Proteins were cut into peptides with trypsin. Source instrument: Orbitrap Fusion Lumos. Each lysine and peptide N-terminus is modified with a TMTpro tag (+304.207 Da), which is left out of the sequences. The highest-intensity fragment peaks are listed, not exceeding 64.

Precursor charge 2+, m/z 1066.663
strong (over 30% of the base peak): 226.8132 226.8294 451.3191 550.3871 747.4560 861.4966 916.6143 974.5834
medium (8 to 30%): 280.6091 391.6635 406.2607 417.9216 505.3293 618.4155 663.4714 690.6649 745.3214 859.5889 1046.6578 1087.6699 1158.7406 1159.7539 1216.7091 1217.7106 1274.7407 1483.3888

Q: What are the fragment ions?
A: b1 406.2607; y1 451.3191; b2 505.3293; y2 550.3871; b3 618.4155; y3 663.4714; b4 747.4560; y5 859.5889; b5 861.4966; y6 916.6143; b6 974.5834; b7 1087.6699; y8 1158.7406; y8+i 1159.7539; b8 1216.7091; b8+i 1217.7106

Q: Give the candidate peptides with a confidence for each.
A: {"TVLENIIEGPVIVK": "99%"}

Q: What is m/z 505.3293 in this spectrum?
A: m/z 505.3293 represents b2, namely the first 2 residues (TV), charge 1+.